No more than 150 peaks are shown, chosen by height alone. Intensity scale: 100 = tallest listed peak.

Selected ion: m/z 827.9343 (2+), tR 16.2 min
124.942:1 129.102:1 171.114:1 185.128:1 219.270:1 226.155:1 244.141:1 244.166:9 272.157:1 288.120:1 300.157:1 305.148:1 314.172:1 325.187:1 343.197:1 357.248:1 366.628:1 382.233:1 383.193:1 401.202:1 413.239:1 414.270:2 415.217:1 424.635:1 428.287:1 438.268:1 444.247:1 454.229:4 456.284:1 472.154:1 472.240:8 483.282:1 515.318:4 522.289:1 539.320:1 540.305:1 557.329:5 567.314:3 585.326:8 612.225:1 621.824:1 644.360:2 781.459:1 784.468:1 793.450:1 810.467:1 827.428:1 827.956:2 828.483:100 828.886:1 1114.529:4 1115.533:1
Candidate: VAELKPGTEAGMQAPR (90%)
Elemental formula: C70H119N21O23S; Intensity explained: 4%; Cleavages seen: 4 of 15
Peaks accounted for:
m/z 171.114: b(2)
m/z 272.157: a(3)
m/z 300.157: b(3)
m/z 413.239: b(4)
m/z 621.824: y(12)++
m/z 1114.529: y(11)
m/z 1115.533: y(11) iso1

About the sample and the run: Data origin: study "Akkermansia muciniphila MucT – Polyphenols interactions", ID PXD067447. The sample is from Akkermansia muciniphila ATCC BAA-835. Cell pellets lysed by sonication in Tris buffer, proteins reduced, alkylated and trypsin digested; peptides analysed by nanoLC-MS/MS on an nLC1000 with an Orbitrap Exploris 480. Proteins were subjected to digestion with trypsin. Acquisition details: instrument Orbitrap Exploris 480, fragmentation HCD.